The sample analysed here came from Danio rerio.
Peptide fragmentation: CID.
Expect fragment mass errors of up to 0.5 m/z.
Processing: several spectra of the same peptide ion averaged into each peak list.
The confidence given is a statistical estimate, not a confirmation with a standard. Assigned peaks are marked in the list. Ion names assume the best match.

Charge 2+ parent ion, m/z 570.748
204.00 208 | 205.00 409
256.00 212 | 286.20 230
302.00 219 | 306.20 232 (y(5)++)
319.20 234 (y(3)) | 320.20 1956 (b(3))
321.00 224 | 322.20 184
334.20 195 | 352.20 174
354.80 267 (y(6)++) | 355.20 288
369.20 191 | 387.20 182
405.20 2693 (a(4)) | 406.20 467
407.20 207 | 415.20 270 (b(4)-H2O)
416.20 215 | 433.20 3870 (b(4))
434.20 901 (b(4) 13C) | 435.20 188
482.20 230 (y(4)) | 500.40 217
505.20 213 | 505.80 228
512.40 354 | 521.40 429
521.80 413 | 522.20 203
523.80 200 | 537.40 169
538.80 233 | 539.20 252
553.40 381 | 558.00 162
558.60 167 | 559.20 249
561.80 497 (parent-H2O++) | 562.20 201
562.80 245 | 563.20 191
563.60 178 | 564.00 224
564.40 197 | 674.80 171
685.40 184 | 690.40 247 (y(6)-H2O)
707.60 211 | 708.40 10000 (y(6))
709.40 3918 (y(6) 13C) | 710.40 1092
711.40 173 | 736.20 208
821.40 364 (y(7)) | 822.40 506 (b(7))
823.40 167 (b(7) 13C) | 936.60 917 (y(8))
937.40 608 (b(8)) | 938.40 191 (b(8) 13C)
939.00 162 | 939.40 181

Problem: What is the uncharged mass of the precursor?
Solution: A neutral mass of 1139.481 Da follows from (m/z − 1.00728) × 2.

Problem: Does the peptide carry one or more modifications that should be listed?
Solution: Yes. On the peptide: oxidation on M2.

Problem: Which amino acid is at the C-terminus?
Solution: That is lysine (K).

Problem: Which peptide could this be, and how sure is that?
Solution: GM[+15.9949]DIPEYDGK - 0.99

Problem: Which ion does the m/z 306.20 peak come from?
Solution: At m/z 306.20: y(5)++, corresponding to the last 5 residues (EYDGK), charge 2+.

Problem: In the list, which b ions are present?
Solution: b3, b4, b7 and b8.